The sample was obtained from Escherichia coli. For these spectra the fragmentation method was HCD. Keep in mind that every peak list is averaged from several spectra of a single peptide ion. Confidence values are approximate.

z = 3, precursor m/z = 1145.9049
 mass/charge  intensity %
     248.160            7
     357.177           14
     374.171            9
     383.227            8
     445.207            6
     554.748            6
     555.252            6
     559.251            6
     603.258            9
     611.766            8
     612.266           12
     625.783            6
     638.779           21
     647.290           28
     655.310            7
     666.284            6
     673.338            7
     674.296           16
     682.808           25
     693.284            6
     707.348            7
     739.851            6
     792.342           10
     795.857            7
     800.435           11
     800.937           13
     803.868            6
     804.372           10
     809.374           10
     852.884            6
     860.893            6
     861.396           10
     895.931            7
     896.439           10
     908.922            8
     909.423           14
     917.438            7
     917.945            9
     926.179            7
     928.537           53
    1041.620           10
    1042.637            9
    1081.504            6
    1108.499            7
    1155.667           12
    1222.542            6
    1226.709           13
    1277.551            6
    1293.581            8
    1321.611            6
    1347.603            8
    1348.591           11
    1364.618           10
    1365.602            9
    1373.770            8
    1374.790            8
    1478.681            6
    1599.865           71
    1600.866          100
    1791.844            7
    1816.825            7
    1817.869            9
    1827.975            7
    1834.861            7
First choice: HHQTYVNNANAALEN(+45.99)LPEFANLPVEELITK (prob. 90%)
Theoretical neutral mass: 3434.6929 Da; Explained intensity: 45%; Bonds covered: 9 of 29
Fragment matches: 248.160 is y2+ +TK, 928.537 is y8+, 1041.620 is y9+ +L, 1155.667 is y10+ +N, 1226.709 is y11+ +A, 1373.770 is y12+ +F, 1599.865 is y14+ +PE, 800.435 is y14++, 625.783 is b11++, 1321.611 is b12+ +A, 374.171 is int PEF, 445.207 is int PEFA, 559.251 is int PEFAN, 800.937 is y14++ M+1, 1042.637 is y9+ M+1, 1374.790 is y12+ M+1, 1600.866 is y14+ M+1